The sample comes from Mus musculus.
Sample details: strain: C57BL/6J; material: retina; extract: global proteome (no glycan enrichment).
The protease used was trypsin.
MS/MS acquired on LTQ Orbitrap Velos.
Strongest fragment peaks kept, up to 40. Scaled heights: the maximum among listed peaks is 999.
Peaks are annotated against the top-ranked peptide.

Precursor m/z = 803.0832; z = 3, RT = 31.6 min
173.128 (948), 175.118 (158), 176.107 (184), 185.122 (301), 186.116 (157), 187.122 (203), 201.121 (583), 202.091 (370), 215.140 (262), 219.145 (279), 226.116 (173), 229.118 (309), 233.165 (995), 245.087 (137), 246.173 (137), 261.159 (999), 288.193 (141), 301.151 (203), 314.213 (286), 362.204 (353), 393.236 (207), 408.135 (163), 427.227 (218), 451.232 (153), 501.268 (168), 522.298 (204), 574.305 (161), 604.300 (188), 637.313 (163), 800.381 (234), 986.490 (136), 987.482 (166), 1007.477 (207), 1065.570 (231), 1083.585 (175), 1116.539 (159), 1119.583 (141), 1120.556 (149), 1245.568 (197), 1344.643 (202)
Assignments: 173.128 -> a2; 201.121 -> b2; 261.159 -> y2; 301.151 -> int SNV; 362.204 -> y3; 451.232 -> int IAHE; 501.268 -> b5; 1119.583 -> y10
Sequence: SLSNVIAHEISHSWTGNLVTNK
Probability: 0.60
Neutral mass: 2406.228 Da